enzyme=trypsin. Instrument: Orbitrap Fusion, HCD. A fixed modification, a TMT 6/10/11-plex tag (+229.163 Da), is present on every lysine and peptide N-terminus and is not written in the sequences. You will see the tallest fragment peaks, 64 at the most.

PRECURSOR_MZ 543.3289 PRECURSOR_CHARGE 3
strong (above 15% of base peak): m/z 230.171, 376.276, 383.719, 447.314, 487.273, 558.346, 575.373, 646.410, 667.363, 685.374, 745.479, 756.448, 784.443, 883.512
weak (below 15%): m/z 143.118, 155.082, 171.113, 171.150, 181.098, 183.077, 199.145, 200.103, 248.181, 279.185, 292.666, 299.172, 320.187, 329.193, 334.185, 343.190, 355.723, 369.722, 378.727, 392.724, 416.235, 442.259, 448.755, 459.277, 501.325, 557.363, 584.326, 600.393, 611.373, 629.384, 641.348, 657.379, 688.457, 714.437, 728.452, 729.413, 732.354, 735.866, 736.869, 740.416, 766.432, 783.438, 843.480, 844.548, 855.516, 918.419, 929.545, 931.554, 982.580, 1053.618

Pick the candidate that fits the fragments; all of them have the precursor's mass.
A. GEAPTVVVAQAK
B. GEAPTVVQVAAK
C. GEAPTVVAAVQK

Candidate A. The matched b and y ions number 14 for A, 10 for B and 9 for C.

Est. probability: 0.99
Annotation: 143.118 is int(VA-CO), 171.113 is int(VA), 171.150 is int(VV-CO), 199.145 is int(VV), 200.103 is int(AQ), 230.171 is whole tag, 299.172 is int(VAQ), 376.276 is y1, 416.235 is b2, 447.314 is y2, 459.277 is a3, 487.273 is b3, 557.363 is y3-H2O, 558.346 is y3-NH3, 575.373 is y3, 584.326 is b4, 629.384 is y4-NH3, 646.410 is y4, 657.379 is a5, 667.363 is b5-H2O, 685.374 is b5, 728.452 is y5-NH3, 745.479 is y5, 756.448 is a6, 766.432 is b6-H2O, 784.443 is b6, 844.548 is y6, 855.516 is a7, 883.512 is b7, 982.580 is b8, 1053.618 is b9